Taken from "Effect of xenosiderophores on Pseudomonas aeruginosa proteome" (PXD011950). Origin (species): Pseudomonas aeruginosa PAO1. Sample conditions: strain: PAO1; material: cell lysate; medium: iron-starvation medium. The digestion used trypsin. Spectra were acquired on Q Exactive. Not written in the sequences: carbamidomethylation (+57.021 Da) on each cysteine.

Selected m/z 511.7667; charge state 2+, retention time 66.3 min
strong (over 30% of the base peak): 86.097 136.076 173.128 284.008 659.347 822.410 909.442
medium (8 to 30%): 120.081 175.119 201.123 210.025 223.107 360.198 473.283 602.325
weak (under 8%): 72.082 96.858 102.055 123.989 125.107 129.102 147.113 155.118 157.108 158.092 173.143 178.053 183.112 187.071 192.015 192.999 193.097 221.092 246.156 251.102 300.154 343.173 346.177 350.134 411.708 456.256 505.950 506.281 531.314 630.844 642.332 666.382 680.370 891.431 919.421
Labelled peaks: 86.097 = immonium L/I, 102.055 = immonium E, 136.076 = immonium Y, 157.108 = y1-H2O, 158.092 = y1-NH3, 173.128 = a2, 175.119 = y1, 183.112 = b2-H2O, 187.071 = int GE, 193.097 = int YG-CO, 201.123 = b2, 221.092 = int YG, 223.107 = int SY-CO, 246.156 = y2, 251.102 = int SY, 300.154 = int GEL, 343.173 = y3-NH3, 346.177 = b3-H2O, 350.134 = int YGE, 360.198 = y3, 411.708 = y7²⁺, 456.256 = y4-NH3, 473.283 = y4, 602.325 = y5, 659.347 = y6, 822.410 = y7, 891.431 = y8-H2O, 909.442 = y8
Hits:
1. LSYGELNAR (high)
Molecular formula: C44H71N13O15; Calculated mass: 1021.5193 Da; Precursor error: -0.4 ppm; Cleavages seen: 8 of 8; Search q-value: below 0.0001; Source protein: Pyoverdine synthetase D (pvdD, Q9I182); Precursor neutral mass: 1021.519 Da